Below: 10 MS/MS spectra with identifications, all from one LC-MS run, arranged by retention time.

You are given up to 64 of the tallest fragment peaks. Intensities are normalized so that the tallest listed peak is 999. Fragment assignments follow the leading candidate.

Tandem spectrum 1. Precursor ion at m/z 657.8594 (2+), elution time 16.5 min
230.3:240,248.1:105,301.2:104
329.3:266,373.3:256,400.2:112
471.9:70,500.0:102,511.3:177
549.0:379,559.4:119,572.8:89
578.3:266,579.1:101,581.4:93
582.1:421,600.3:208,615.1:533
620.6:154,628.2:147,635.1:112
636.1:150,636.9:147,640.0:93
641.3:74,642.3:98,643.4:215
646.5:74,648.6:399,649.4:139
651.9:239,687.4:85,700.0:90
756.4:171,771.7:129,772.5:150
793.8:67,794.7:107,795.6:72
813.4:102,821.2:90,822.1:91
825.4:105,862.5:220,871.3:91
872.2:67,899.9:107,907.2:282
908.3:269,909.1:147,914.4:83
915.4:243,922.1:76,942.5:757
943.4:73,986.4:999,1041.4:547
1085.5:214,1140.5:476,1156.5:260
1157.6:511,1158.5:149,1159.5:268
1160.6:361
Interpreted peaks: 373.3 y3; 559.4 y5; 687.4 y6; 915.4 y7; 986.4 y8; 329.3 b1; 400.2 b2; 628.2 b3; 756.4 b4; 813.4 b5; 942.5 b6; 1041.4 b7; 1140.5 b8; 301.2 a1; 600.3 a3; 648.6 precursor-H2O++; 943.4 b6 13C
Match: [TMT6plex]-VAC[Nethylmaleimide]QGEVVR
ID confidence: 99%
Share of listed intensity explained: 39%
Bond coverage: 8 of 8
Protein's organism: Mus musculus
Order not fixed by the main ion series: none

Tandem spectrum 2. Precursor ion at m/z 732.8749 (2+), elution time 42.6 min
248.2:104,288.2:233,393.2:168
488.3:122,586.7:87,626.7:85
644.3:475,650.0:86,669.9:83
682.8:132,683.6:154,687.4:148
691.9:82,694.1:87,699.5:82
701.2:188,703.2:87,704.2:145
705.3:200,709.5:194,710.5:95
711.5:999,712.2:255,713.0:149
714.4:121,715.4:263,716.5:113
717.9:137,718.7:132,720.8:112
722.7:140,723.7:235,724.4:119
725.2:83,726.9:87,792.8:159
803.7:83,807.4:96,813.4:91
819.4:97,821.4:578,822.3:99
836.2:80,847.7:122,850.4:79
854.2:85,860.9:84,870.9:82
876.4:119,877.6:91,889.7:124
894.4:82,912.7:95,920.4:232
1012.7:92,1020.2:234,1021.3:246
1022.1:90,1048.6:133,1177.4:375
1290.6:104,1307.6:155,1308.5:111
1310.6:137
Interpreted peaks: 288.2 y2; 821.4 y6; 644.3 b3; 807.4 b4; 920.4 b5; 1048.6 b6; 1177.4 b7; 1290.6 b8; 723.7 precursor-H2O++; 822.3 y6 13C
Match: [TMT6plex]-AC[Nethylmaleimide]DYIQELR
ID confidence: 98%
Share of listed intensity explained: 25%
Bond coverage: 6 of 8
Protein's organism: Mus musculus
Order not fixed by the main ion series: A1-D3

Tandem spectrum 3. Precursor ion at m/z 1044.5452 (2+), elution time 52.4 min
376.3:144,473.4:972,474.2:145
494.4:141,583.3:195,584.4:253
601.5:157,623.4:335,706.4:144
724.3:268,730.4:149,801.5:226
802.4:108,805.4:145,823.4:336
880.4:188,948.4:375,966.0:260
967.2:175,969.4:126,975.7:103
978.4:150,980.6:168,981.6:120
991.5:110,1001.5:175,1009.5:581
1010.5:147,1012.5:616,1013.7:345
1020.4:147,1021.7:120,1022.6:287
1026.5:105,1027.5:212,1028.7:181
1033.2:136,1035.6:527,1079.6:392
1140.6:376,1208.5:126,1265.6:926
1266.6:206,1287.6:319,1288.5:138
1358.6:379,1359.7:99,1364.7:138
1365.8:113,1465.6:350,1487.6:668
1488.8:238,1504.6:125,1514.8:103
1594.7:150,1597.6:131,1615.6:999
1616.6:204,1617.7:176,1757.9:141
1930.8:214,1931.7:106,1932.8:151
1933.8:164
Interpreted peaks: 376.3 y1; 473.4 y2; 601.5 y3; 730.4 y4; 801.5 y5; 948.4 y6; 1079.6 y7; 1208.5 y8; 1265.6 y9; 1364.7 y10; 1465.6 y11; 1594.7 y12; 1757.9 y13; 494.4 b2; 623.4 b3; 724.3 b4; 823.4 b5; 880.4 b6; 1009.5 b7; 1140.6 b8; 1287.6 b9; 1358.6 b10; 1487.6 b11; 1615.6 b12; 583.3 y3-H2O; 584.4 y3-NH3; 706.4 b4-H2O; 805.4 b5-H2O; 991.5 b7-H2O; 1035.6 precursor-H2O++; 474.2 y2 13C; 802.4 y5 13C; 1010.5 b7 13C; 1266.6 y9 13C; 1288.5 b9 13C; 1359.7 b10 13C; 1365.8 y10 13C; 1488.8 b11 13C; 1616.6 b12 13C
Match: [TMT6plex]-TYETVGEMFAEQPK[TMT6plex]
ID confidence: 99%
Share of listed intensity explained: 72%
Bond coverage: 13 of 13
Protein's organism: Mus musculus
Order not fixed by the main ion series: none

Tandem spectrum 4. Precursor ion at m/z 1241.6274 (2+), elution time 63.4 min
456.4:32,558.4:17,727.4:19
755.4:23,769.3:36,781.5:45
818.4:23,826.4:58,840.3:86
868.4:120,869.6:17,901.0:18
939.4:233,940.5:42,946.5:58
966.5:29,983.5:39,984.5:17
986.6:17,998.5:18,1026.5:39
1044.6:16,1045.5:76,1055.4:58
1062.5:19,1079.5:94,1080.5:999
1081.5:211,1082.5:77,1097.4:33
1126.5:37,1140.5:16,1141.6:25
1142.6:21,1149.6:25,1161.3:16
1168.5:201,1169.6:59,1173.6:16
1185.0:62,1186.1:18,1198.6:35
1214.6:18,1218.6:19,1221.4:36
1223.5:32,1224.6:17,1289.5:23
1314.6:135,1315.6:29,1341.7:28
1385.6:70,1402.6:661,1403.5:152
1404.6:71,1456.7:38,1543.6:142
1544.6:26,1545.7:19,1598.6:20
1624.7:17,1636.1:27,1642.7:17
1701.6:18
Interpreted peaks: 456.4 y4; 781.5 y7; 868.4 y8; 983.5 y9; 1080.5 y10; 1314.6 y12; 1456.7 y14; 1543.6 y15; 1149.6 y24++; 1185.0 y25++; 769.3 b9; 840.3 b10; 939.4 b11; 1026.5 b12; 1097.4 b13; 1168.5 b14; 1402.6 b16; 966.5 y9-NH3; 1079.5 b13-H2O; 1221.4 b15-H2O; 869.6 y8 13C; 940.5 b11 13C; 984.5 y9 13C; 1081.5 y10 13C; 1169.6 b14 13C; 1315.6 y12 13C; 1403.5 b16 13C; 1544.6 y15 13C
Match: [Acetyl]-AAGPQSSGAAVSAAAYPDSPVELPAR
ID confidence: 90%
Share of listed intensity explained: 77%
Bond coverage: 13 of 25
Protein's organism: Mus musculus
Order not fixed by the main ion series: G3-A9, A15-Y16, P20-E22, L23-R26

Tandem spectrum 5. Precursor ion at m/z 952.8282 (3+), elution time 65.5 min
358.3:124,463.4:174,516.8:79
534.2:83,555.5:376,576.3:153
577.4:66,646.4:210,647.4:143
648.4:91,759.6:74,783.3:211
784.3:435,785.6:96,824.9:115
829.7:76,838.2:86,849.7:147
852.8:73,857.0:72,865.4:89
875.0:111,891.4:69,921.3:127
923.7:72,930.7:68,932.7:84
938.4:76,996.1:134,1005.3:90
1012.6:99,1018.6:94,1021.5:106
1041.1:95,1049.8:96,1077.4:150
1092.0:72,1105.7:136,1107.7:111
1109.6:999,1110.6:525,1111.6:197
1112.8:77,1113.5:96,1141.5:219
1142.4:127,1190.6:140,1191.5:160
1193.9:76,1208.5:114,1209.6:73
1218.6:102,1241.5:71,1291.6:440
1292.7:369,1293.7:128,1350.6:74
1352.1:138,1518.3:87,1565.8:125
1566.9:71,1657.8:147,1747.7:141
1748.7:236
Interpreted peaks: 576.3 y3; 647.4 y4; 784.3 y5; 1012.6 y7; 1109.6 y8; 555.5 y8++; 1565.8 y12; 783.3 y12++; 838.2 y21+++; 1077.4 b8; 1291.6 b10; 646.4 b10++; 759.6 b12++; 1747.7 b14; 1105.7 b18++; 1141.5 b19++; 1241.5 b21++; 358.3 y1-H2O; 824.9 b13++ or y13-H2O++; 865.4 y6-H2O or b14-H2O++; 1190.6 y9-H2O or b9; 577.4 y3 13C; 1110.6 y8 13C; 1292.7 b10 13C; 1566.9 y12 13C
Match: [TMT6plex]-DTASSASC[Nethylmaleimide]LTPEMVPEVHAISK[TMT6plex]
ID confidence: 99%
Share of listed intensity explained: 57%
Bond coverage: 10 of 21
Protein's organism: Mus musculus
Order not fixed by the main ion series: T2-C8, L9-T10, P11-E12, M13-V14, E16-V17, I20-S21

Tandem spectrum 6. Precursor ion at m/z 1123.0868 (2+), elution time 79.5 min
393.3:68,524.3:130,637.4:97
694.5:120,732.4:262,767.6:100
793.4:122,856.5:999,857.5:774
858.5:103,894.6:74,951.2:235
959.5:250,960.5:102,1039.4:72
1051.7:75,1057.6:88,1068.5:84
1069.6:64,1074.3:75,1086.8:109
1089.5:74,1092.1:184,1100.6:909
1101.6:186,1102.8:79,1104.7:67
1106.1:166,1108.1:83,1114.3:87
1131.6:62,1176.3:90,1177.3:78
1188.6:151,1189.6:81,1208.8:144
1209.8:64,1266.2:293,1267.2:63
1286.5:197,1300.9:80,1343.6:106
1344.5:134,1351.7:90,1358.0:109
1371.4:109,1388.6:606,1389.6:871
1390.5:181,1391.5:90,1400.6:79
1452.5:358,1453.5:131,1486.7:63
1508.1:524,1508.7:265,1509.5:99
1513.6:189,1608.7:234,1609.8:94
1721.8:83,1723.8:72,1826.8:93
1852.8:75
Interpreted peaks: 732.4 y6; 959.5 y8; 1131.6 y10; 1188.6 y11; 1351.7 y12; 1452.5 y13; 1608.7 y15; 1721.8 y16; 1852.8 y17; 393.3 b1; 524.3 b2; 637.4 b3; 694.5 b4; 793.4 b5; 894.6 b6; 1057.6 b7; 1286.5 b10; 1400.6 b11; 1513.6 b12; 1723.8 b14; 767.6 y14-H2O++; 1039.4 b7-H2O; 1114.3 precursor-H2O++; 960.5 y8 13C; 1189.6 y11 13C; 1453.5 y13 13C; 1609.8 y15 13C
Match: [TMT6plex]-YMIGVTYGGDNIPLSPYR
ID confidence: 99%
Share of listed intensity explained: 29%
Bond coverage: 12 of 17
Protein's organism: Mus musculus
Order not fixed by the main ion series: G9-D10, P13-L14, S15-R18

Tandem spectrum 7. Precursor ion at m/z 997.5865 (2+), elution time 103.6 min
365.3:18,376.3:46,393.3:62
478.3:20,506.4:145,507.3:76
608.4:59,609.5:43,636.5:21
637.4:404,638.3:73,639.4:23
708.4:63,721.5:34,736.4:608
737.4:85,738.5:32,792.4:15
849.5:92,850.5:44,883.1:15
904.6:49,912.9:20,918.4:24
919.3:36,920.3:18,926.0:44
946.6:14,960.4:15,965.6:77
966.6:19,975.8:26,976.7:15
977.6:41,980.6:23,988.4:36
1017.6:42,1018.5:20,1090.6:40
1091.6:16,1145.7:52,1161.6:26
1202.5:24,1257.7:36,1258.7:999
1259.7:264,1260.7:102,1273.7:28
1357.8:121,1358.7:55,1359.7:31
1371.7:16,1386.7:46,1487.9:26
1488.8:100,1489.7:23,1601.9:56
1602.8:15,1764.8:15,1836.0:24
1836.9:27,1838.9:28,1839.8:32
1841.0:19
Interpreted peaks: 376.3 y1; 608.4 y3; 721.5 y4; 849.5 y6; 977.6 y7; 1090.6 y8; 1161.6 y9; 1258.7 y10; 1357.8 y11; 1488.8 y12; 393.3 b1; 506.4 b2; 637.4 b3; 736.4 b4; 904.6 b6; 1017.6 b7; 1145.7 b8; 1273.7 b10; 1386.7 b11; 1487.9 b12; 365.3 a1; 478.3 a2; 708.4 a4; 638.3 b3 13C; 737.4 b4 13C; 850.5 y6 13C; 1018.5 b7 13C; 1091.6 y8 13C; 1259.7 y10 13C; 1358.7 y11 13C; 1489.7 y12 13C
Match: [TMT6plex]-YLMVPALQGALTMK[TMT6plex]
ID confidence: 99%
Share of listed intensity explained: 78%
Bond coverage: 12 of 13
Protein's organism: Mus musculus
Order not fixed by the main ion series: G9-A10

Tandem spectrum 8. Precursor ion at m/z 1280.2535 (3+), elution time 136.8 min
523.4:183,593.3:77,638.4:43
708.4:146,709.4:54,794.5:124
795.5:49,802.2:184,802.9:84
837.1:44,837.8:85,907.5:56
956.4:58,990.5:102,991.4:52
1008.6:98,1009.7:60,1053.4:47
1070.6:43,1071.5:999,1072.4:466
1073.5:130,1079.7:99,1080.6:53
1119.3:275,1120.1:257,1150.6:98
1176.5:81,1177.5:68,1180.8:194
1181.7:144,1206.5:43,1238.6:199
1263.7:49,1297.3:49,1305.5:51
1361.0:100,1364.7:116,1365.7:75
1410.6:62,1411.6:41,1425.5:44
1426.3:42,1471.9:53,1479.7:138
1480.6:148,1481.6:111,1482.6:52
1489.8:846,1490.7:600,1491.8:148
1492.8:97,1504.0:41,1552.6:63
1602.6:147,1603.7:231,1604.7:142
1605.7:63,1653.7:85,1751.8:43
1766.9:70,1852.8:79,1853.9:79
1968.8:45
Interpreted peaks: 990.5 y8; 1176.5 y9; 1305.5 y10; 1602.6 y13; 837.8 y14++; 1180.8 y20++; 1361.0 y24++; 1206.5 b10; 1364.7 b12; 1479.7 b13; 1119.3 b20++; 1603.7 b28++; 1653.7 b29++; 1079.7 y18-H2O++; 802.2 y13++ or y6-NH3; 991.4 y8 13C; 1177.5 y9 13C; 1365.7 b12 13C; 1480.6 b13 13C
Match: [TMT6plex]-SIFSGIDGLSSADPSSDWNAPAEEWGNWVDEDR
ID confidence: 90%
Share of listed intensity explained: 26%
Bond coverage: 11 of 32
Protein's organism: Mus musculus
Order not fixed by the main ion series: S1-L9, S11-A12, P14-N19, P21-E23, G26-W28, D30-R33

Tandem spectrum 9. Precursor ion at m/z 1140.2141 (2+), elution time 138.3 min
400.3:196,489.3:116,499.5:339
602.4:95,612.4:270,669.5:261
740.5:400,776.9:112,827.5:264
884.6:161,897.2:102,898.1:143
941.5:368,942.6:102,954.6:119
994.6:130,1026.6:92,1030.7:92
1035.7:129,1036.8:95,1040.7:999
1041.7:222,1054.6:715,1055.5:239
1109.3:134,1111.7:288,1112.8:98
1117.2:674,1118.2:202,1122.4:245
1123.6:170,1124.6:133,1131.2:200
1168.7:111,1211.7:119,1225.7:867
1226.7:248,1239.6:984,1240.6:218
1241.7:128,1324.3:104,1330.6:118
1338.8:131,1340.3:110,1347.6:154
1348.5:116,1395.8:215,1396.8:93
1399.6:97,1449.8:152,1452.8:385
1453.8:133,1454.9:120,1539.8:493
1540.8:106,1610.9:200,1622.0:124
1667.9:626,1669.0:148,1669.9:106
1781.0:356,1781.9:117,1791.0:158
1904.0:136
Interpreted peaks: 602.4 y3; 1338.8 y10; 941.5 b7; 1791.0 b15; 1904.0 b16; 499.5 b3-H2O; 612.4 b4-H2O; 489.3 y2 or a3; 1131.2 precursor-H2O++; 942.6 b7 13C
Match: [TMT6plex]-LSSIVVLNHSTIPSILK[TMT6plex]
ID confidence: 90%
Share of listed intensity explained: 13%
Bond coverage: 4 of 16
Protein's organism: Mus musculus
Order not fixed by the main ion series: L1-L7, N8-S14

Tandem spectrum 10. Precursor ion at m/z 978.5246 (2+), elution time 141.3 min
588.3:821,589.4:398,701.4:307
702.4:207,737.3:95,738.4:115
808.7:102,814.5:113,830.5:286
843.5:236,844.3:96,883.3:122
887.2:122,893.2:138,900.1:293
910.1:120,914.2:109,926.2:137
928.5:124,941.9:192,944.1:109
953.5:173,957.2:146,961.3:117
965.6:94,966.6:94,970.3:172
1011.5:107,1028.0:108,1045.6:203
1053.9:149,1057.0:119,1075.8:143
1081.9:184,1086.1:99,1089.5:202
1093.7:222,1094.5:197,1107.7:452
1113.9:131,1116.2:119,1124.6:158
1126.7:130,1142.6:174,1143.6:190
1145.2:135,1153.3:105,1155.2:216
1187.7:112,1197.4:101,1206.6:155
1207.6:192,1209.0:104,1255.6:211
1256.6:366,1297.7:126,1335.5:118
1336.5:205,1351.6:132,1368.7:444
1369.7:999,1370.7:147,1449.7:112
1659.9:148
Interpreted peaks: 830.5 y5; 1449.7 b11; 1011.5 b7-H2O
Match: [TMT6plex]-M[Oxidation]IVDPVEPHGEMK[TMT6plex]
ID confidence: 90%
Share of listed intensity explained: 4%
Bond coverage: 2 of 12
Protein's organism: Mus musculus
Order not fixed by the main ion series: M1-P8, H9-E11, M12-K13

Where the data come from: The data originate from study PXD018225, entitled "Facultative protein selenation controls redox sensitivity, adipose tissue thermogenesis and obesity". Source organism: Mus musculus. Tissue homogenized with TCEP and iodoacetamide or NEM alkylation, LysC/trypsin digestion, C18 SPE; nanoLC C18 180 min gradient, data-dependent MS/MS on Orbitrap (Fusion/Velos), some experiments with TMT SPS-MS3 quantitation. Protein digestion was performed with trypsin. Mass spectrometer LTQ Orbitrap Velos, fragmentation CID. Fragments were measured at unit resolution, so match them within 0.5 m/z.